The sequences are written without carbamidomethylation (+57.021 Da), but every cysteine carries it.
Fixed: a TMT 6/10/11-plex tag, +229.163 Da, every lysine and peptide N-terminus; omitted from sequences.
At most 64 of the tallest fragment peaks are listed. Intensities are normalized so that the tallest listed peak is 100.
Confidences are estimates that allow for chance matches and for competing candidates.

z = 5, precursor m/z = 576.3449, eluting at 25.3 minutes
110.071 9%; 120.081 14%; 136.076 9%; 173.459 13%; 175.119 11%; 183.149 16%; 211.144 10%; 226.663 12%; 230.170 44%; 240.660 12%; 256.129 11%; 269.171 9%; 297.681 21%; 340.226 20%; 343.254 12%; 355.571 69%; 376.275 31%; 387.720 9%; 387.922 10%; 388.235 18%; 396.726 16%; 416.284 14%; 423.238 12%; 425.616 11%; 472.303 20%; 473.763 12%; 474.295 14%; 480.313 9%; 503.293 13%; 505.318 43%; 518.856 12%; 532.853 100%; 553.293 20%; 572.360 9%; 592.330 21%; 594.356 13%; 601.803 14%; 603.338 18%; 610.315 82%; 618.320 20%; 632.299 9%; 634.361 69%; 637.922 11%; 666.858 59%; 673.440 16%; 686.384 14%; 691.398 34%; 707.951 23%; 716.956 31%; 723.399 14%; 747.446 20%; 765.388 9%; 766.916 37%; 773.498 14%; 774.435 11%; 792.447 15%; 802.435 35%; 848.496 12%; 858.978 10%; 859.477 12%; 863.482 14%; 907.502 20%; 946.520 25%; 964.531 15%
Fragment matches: 175.119 -> y1 +R, 388.235 -> y4(2+) +NKE, 553.293 -> y7(2+) +NTD, 610.315 -> y8(2+) +N, 666.858 -> y9(2+) +L, 723.399 -> y10(2+) +L, 766.916 -> y11(2+) +S, 802.435 -> y12(2+) +A, 858.978 -> y13(2+) +L, 907.502 -> y14(2+) +P, 343.254 -> b1 +L, 480.313 -> b2 +H, 240.660 -> b2(2+), 269.171 -> b3(2+) +G, 594.356 -> b4 +G, 297.681 -> b4(2+), 532.853 -> b6(2+) +LK, 355.571 -> b6(3+), 387.922 -> b7(3+) +P, 637.922 -> b8(2+) +L, 425.616 -> b8(3+), 673.440 -> b9(2+) +A, 716.956 -> b10(2+) +S, 773.498 -> b11(2+) +L, 601.803 -> y8-NH3(2+), 707.951 -> b10-H2O(2+), 183.149 -> int. PL-CO, 211.144 -> int. PL, 110.071 -> imm(H), 230.170 -> tag ion, 859.477 -> y13(2+) 13C
Peptide call: LHGGLKPLASLLNNTDNKER (confident, 99%)
Modified residues: only the fixed ones | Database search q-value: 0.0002 | Taxon: Homo sapiens | Observed mass: 2876.688 Da | Order not shown by the fragments: L5-K6, N14-D16, N17-E19

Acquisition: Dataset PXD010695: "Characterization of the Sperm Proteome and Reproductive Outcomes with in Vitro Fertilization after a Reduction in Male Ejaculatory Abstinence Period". organism=Homo sapiens. Conditions of this sample: material: sperm from semen; clinical group: normal. Proteins were cut into peptides with trypsin. The mass spectrometer used was Orbitrap Fusion, with HCD as the fragmentation method.